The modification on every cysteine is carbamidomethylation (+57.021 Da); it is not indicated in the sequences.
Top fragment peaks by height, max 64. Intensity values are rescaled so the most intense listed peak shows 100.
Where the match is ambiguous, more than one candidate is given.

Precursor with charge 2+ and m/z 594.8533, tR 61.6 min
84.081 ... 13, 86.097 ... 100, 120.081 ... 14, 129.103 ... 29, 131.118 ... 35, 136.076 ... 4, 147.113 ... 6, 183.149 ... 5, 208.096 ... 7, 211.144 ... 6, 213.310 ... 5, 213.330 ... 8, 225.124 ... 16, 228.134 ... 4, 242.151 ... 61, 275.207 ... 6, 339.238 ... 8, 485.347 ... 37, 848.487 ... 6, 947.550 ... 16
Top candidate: LQVFTDPLKK
Probability correct: 0.99
Other contenders: none
Modified residues: none
Molecular formula: C56H93N13O15
Peaks accounted for:
  84.08 imm(K-NH3)
  86.10 imm(L/I)
  120.08 imm(F)
  129.10 y1-H2O
  147.11 y1
  183.15 int PL-CO
  211.14 int PL
  225.12 b2-NH3
  228.13 int QV
  242.15 b2
  275.21 y2
  339.24 int PLK
  485.35 y4
  848.49 y7
  947.55 y8

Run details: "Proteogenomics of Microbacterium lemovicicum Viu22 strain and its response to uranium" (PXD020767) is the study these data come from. Material from Microbacterium sp. LEw-1055 was analysed. Proteins separated by SDS-PAGE, bands sliced and digested with trypsin; peptides analysed by nanoLC-MS/MS on a Q Exactive HF with a 180-min gradient. Recorded for this sample: strain: Viu22. The proteins underwent trypsin digestion. Run on Q Exactive HF.